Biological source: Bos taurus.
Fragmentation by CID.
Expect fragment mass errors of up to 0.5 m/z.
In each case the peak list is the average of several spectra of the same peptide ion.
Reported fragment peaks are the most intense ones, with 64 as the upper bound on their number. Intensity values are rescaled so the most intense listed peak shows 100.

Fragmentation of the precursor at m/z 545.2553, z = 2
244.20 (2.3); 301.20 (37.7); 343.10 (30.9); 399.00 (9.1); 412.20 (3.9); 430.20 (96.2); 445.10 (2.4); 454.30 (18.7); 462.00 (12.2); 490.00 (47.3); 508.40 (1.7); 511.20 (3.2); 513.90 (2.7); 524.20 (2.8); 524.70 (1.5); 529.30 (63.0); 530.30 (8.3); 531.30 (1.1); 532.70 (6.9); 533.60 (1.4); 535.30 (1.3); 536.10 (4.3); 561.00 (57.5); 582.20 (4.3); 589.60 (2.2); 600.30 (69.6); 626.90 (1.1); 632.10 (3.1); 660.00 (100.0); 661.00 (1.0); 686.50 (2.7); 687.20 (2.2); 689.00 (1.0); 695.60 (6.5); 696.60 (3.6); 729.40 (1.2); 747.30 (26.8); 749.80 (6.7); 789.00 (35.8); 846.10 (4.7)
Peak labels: [(244.20, "y(2)"), (301.20, "y(3)"), (430.20, "y(4)"), (529.30, "y(5)"), (600.30, "y(6)"), (747.30, "y(7)"), (454.30, "y(8)^2"), (343.10, "b(3)"), (490.00, "b(4)"), (561.00, "b(5)"), (660.00, "b(6)"), (789.00, "b(7)"), (846.10, "b(8)"), (412.20, "y(4)-H2O"), (511.20, "y(5)-H2O"), (582.20, "y(6)-H2O"), (462.00, "a(4)"), (632.10, "a(6)"), (536.10, "prec-H2O^2"), (530.30, "y(5) iso1"), (661.00, "b(6) iso1")]
Proposed sequence: E(-18.01)AC(+57.02)FAVEGPK (near certain)
Modifications: cyclisation to pyroglutamate on E1 and carbamidomethylation on C3; Molecular formula: C48H72N12O15S; Theoretical neutral mass: 1088.4961 Da; Intensity explained: 92%; Cleavages seen: 7 of 9; Protein: Albumin (ALB, P02769); Position in protein: 588-597; Order not fixed by the main ion series: E1-A2, P9-K10